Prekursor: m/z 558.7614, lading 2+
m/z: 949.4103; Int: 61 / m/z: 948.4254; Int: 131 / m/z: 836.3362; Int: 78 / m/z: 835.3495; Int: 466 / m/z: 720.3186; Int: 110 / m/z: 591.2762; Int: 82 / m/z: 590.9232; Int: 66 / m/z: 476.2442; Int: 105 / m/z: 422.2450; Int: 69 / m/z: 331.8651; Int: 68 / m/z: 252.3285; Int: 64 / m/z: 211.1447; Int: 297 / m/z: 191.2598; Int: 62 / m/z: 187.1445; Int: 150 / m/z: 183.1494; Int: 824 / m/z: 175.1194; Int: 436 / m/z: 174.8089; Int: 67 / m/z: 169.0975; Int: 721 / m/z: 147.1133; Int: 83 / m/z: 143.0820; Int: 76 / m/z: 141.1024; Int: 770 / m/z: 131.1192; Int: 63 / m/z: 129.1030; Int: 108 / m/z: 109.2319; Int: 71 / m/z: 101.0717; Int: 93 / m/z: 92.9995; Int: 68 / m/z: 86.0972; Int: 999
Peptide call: APIDEDSVDR
Certainty: 0.99
Modifications: none
Chemical formula: C45H73N13O20
Monoisotopic mass: 1115.5095 Da
Precursor error: -1.1 ppm
Cleavages seen: 6 of 9
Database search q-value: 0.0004
Order not fixed by the main ion series: A1-P2, S7-D9
Fragment matches:
* 175.12 = y1+
* 476.24 = y4+
* 591.28 = y5+
* 720.32 = y6+
* 835.35 = y7+
* 948.43 = y8+
* 169.10 = b2+
* 141.10 = a2+
* 183.15 = int PI-CO
* 211.14 = int PI
* 86.10 = imm. L/I

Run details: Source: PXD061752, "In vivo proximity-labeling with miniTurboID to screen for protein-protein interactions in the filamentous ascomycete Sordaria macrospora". The sample was obtained from Sordaria macrospora. Peptides were generated by digestion with trypsin. What were the spectra measured on? Q Exactive HF. Fragment peaks have been charge-reduced to 1+ wherever their charge could be determined.